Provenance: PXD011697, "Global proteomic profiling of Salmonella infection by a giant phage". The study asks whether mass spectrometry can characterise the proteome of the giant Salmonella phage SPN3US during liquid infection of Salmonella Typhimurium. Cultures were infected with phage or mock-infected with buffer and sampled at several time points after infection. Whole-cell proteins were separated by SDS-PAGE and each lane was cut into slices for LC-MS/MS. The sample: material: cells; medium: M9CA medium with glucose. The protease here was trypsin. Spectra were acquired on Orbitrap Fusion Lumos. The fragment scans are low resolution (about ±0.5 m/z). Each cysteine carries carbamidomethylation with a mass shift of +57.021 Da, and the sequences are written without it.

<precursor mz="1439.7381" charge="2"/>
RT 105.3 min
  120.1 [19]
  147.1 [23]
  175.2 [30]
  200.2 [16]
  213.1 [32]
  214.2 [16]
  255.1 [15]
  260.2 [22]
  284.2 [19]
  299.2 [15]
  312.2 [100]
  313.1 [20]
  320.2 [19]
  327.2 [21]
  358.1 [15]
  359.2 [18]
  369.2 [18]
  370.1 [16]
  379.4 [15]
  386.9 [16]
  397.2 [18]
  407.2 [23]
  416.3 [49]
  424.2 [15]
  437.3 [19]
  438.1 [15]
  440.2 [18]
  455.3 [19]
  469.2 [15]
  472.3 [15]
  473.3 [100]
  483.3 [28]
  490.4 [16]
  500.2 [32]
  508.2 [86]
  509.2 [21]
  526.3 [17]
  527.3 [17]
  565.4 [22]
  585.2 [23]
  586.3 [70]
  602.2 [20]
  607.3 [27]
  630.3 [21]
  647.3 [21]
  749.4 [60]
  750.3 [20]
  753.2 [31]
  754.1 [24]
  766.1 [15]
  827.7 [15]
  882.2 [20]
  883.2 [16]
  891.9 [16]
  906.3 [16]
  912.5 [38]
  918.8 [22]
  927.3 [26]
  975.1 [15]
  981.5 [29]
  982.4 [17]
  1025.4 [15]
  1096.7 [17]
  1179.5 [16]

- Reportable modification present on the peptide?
  No, there is none to report.

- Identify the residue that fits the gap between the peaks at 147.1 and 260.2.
  For a gap of 113.1, the match is leucine or isoleucine (L/I), with residue mass 113.1.

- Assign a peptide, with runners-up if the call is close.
  1. NGTNLFSGDKYAGLSEQALYYIGGVIK | confident, 99%

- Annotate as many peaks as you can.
  y1+ at 147.1, y2+ at 260.2, y4+ at 416.3, y5+ at 473.3, y6+ at 586.3, y7+ at 749.4, y8+ at 912.5, y10+ at 1096.7, b5+ at 500.2, b6+ at 647.3, b9+ at 906.3, y5-H2O+ at 455.3, b3-H2O+ at 255.1, b5-NH3+ at 483.3, b6-NH3+ at 630.3, b11-H2O+ at 1179.5, a5+ at 472.3, y3+ or a4+ at 359.2, Imm-F at 120.1, y7+ 13C at 750.3

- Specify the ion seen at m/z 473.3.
  The signal at m/z 473.3 is annotated y5+: the last 5 residues (GGVIK), charge 1+.

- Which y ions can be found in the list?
  y1, y2, y4, y5, y6, y7, y8 and y10.